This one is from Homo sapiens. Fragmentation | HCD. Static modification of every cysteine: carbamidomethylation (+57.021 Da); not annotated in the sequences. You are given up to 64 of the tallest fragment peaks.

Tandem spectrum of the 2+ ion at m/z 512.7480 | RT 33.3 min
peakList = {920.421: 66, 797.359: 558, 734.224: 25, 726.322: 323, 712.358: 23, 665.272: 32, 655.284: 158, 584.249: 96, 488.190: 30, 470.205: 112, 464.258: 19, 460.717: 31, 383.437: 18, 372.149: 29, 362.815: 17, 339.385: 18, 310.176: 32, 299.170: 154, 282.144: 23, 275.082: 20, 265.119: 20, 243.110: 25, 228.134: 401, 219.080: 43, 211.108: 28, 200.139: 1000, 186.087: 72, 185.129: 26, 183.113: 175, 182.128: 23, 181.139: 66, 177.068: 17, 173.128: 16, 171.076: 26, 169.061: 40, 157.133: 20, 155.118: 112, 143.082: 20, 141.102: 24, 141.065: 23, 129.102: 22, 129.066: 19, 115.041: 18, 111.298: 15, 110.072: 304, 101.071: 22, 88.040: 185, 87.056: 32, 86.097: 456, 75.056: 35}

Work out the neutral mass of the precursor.
1023.481 Da [(m/z − 1.00728) × 2].

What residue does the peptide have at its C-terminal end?
Lysine, K.

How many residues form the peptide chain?
The peptide has 9 residues.

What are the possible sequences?
NLAAANCYK, 99%

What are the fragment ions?
310.176 y2, 470.205 y3, 584.249 y4, 655.284 y5, 726.322 y6, 797.359 y7, 228.134 b2, 299.170 b3, 129.102 y1-H2O, 211.108 b2-NH3, 282.144 b3-NH3, 87.056 a1, 200.139 a2, 143.082 int. AA, 157.133 int. LA-CO, 185.129 int. LA, 186.087 int. AN, 275.082 int. NC, 86.097 L/I immonium

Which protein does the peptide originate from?
Adenosine kinase (ADK, P55263), residues 154 to 162.